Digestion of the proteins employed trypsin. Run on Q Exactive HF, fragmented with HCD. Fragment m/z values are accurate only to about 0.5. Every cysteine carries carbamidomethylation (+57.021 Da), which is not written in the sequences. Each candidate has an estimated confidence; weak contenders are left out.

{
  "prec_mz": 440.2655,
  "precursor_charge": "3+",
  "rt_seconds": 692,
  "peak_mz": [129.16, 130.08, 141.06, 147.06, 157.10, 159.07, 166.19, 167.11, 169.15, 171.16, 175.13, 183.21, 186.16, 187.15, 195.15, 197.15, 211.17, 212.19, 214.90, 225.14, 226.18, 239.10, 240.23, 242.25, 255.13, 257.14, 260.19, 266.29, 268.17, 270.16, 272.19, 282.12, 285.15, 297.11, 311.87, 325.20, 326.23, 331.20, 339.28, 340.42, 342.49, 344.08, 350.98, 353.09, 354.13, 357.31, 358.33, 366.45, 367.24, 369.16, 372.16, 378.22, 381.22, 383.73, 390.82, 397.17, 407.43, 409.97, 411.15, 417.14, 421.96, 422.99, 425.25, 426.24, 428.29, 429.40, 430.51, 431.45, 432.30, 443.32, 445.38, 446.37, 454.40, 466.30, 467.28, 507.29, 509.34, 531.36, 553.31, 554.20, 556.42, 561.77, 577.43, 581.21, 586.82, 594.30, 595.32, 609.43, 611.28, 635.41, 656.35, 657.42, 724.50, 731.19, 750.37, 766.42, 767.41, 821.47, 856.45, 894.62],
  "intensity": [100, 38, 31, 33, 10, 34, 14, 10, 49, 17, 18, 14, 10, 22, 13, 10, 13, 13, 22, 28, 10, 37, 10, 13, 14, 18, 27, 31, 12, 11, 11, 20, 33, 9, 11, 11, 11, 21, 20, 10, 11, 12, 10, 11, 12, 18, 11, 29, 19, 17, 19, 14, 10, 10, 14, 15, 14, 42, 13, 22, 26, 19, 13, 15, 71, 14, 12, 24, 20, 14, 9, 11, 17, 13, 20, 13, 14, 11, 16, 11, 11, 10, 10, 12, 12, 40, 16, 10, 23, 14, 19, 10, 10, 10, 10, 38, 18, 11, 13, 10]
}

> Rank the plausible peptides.
GETHKPLKPALK (99%)

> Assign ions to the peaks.
y1+ = 147.06, y2+ = 260.19, y3+ = 331.20, y4+ = 428.29, y5+ = 556.42, y7+ = 766.42, y7++ = 383.73, y8+ = 894.62, b2+ = 187.15, b4+ = 425.25, b5+ = 553.31, b8++ = 446.37, b11++ = 586.82, y1-H2O+ = 129.16, a2+ = 159.07, y4+ 13C = 429.40, y7+ 13C = 767.41

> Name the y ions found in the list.
y1, y2, y3, y4, y5, y7 and y8.

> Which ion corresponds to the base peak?
The signal at m/z 129.16 corresponds to y1-H2O+, namely the last residue (K), charge 1+ after loss of water.

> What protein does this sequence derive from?
Chloride channel protein 2 (CLCN2, P51788), residues 689 to 700.

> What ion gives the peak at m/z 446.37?
The peak at m/z 446.37 belongs to b8++, i.e. the first 8 residues (GETHKPLK), charge 2+.